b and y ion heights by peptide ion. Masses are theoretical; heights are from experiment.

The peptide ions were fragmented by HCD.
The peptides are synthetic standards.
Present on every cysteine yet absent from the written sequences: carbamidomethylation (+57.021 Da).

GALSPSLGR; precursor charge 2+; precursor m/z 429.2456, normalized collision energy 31
729.425,0.11 [y7+] 616.341,0.57 [y6+] 529.309,1.00 [y5+] 432.257,0.17 [y4+] 345.224,0.04 [y3+] 329.182,0.08 [b4+]
308.674,0.04 [y6++] 265.158,0.35 [y5++] 242.150,0.15 [b3+] 232.140,0.03 [y2+] 175.119,0.05 [y1+] 129.066,0.07 [b2+]

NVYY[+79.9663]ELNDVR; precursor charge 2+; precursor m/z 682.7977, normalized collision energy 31
1151.477,1.00 [y8+] 988.414,0.56 [y7+] 745.384,0.32 [y6+] 625.776,0.03 [y9++] 616.341,0.21 [y5+] 576.242,0.33 [y8++]
503.257,0.15 [y4+] 389.214,0.09 [y3+] 377.182,0.12 [b3+] 274.187,0.59 [y2+] 214.119,0.34 [b2+] 175.119,0.26 [y1+]

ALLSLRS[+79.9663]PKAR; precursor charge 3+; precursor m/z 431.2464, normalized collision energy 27
638.302,0.02 [y5+] 610.847,0.08 [y10++] 554.305,1.00 [y9++] 497.763,0.48 [y8++] 471.304,0.10 [y4+] 454.247,0.06 [y7++]
397.705,0.03 [y6++] 374.251,0.01 [y3+] 298.213,0.02 [b3+] 246.156,0.02 [y2+] 236.156,0.10 [y4++] 185.128,0.19 [b2+]
175.119,0.05 [y1+]

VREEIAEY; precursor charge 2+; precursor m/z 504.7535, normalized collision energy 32
827.426,1.00 [b7+] 698.383,0.94 [b6+] 627.346,0.57 [b5+] 514.262,0.60 [b4+] 385.219,0.03 [b3+] 314.177,0.01 [b5++]
311.124,0.03 [y2+] 257.635,0.01 [b4++] 256.177,0.04 [b2+] 182.081,0.96 [y1+]

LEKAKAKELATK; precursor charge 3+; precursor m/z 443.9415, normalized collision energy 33
959.588,0.19 [y9+] 898.536,0.04 [b8+] 888.551,0.11 [y8+] 760.456,0.23 [y7+] 689.419,0.11 [y6+] 641.398,0.09 [b6+]
608.867,0.73 [y11++] 592.356,0.07 [b11++] 570.361,0.04 [b5+] 561.324,0.22 [y5+] 544.345,1.00 [y10++] 541.832,0.07 [b10++]
506.314,0.04 [b9++] 480.298,0.32 [y9++] 444.779,0.05 [y8++] 442.266,0.10 [b4+] 432.282,0.19 [y4+] 385.250,0.05 [b7++]
380.732,0.06 [y7++] 345.213,0.04 [y6++] 319.198,0.14 [y3+] 248.160,0.26 [y2+] 243.134,0.22 [b2+] 147.113,0.38 [y1+]

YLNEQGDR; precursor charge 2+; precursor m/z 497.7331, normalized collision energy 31
831.396,0.21 [y7+] 718.311,1.00 [y6+] 604.269,0.19 [y5+] 475.226,0.19 [y4+] 391.198,0.03 [b3+] 347.167,0.12 [y3+]
277.155,0.11 [b2+] 175.119,0.11 [y1+]

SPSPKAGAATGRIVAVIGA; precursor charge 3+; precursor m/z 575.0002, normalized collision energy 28
818.481,0.02 [y18++] 817.473,0.05 [b18++] 788.962,0.36 [b17++] 732.420,1.00 [b16++] 682.886,0.30 [b15++] 647.367,0.05 [b14++]
597.833,0.01 [b13++] 260.160,0.12 [y3+] 185.092,0.02 [b2+] 147.076,0.36 [y2+]

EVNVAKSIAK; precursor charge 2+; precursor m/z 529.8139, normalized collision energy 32
912.515,0.07 [b9+] 841.478,0.06 [b8+] 830.509,0.86 [y8+] 716.466,0.31 [y7+] 617.398,1.00 [y6+] 546.361,0.23 [y5+]
465.293,0.14 [y9++] 418.266,0.29 [y4+] 415.758,0.44 [y8++] 343.161,0.28 [b3+] 229.118,0.20 [b2+] 218.150,0.24 [y2+]
147.113,0.31 [y1+]

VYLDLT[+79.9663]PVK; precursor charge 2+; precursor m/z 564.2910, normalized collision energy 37
1028.506,0.20 [y8+] 865.443,0.35 [y7+] 752.359,0.41 [y6+] 637.332,0.19 [y5+] 343.234,1.00 [y3+] 263.139,0.62 [b2+]
147.113,0.71 [y1+]

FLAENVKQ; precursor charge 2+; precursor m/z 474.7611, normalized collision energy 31
802.446,0.07 [b7+] 801.446,0.19 [y7+] 688.362,1.00 [y6+] 674.351,0.02 [b6+] 617.325,0.19 [y5+] 575.282,0.02 [b5+]
488.283,0.16 [y4+] 374.240,0.11 [y3+] 332.197,0.06 [b3+] 275.171,0.70 [y2+] 261.160,0.45 [b2+] 147.076,0.20 [y1+]

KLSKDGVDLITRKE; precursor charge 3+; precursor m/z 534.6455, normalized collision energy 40
1145.616,0.22 [y10+] 1030.589,0.16 [y9+] 973.568,0.04 [y8+] 956.541,0.07 [b9+] 874.499,0.57 [y7+] 843.457,0.12 [b8+]
759.472,0.51 [y6+] 737.417,0.07 [y13++] 728.430,0.12 [b7+] 680.875,0.15 [y12++] 663.891,0.01 [b12++] 646.388,0.88 [y5+]
637.359,0.09 [y11++] 629.362,0.09 [b6+] 572.340,0.16 [b5+] 533.304,1.00 [y4+] 478.774,0.01 [b9++] 457.313,0.03 [b4+]
437.753,0.04 [y7++] 432.257,0.10 [y3+] 422.232,0.07 [b8++] 380.240,0.03 [y6++] 364.719,0.01 [b7++] 329.218,0.07 [b3+]
323.698,0.07 [y5++] 276.155,0.13 [y2+] 267.156,0.01 [y4++] 242.186,0.06 [b2+] 148.060,0.13 [y1+]

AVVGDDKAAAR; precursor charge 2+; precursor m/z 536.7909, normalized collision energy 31
902.469,0.44 [y9+] 803.401,0.49 [y8+] 746.379,0.11 [y7+] 631.352,0.08 [y6+] 516.325,0.08 [y5+] 501.272,0.13 [y10++]
451.738,1.00 [y9++] 402.204,0.29 [y8++] 388.230,0.07 [y4+] 373.693,0.04 [y7++] 327.203,0.01 [b4+] 317.193,0.04 [y3+]
316.180,0.04 [y6++] 270.181,0.06 [b3+] 246.156,0.02 [y2+] 175.119,0.11 [y1+] 171.113,0.38 [b2+]